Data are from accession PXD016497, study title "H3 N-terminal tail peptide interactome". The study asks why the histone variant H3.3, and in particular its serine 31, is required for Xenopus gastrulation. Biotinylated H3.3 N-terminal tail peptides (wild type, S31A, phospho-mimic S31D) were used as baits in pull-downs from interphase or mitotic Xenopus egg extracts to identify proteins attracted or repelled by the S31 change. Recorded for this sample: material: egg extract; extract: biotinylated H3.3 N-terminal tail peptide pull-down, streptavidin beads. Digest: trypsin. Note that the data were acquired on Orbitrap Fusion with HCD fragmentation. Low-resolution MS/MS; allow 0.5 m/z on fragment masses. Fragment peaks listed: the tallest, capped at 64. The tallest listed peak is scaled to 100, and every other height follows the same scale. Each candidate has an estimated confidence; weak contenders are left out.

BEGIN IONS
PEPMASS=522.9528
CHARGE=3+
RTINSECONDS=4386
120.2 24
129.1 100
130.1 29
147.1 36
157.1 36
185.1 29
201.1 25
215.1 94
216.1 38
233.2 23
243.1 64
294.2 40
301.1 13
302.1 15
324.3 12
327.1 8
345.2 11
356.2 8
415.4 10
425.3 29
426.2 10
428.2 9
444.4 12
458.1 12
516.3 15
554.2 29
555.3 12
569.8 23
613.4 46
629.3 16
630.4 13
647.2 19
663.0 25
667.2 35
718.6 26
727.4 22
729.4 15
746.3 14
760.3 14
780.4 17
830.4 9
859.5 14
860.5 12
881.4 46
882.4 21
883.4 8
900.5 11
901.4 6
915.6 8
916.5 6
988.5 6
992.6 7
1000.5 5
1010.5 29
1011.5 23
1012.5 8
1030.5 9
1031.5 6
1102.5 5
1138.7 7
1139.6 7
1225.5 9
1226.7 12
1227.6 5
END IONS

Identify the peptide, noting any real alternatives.
LEVSKETLLEMFK (prob. 0.99)

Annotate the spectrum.
147.1 [y1] | 294.2 [y2] | 425.3 [y3] | 554.2 [y4] | 667.2 [y5] | 780.4 [y6] | 881.4 [y7] | 1010.5 [y8] | 1138.7 [y9] | 569.8 [y9++] | 1225.5 [y10] | 613.4 [y10++] | 663.0 [y11++] | 727.4 [y12++] | 243.1 [b2] | 900.5 [b8] | 129.1 [y1-H2O] | 992.6 [y8-H2O] | 718.6 [y12-H2O++] | 215.1 [a2] | 426.2 [y3 iso1] | 555.3 [y4 iso1] | 882.4 [y7 iso1] | 901.4 [b8 iso1] | 1011.5 [y8 iso1] | 1139.6 [y9 iso1]

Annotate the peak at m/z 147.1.
That's y1 at m/z 147.1, in other words the last residue (K), charge 1+.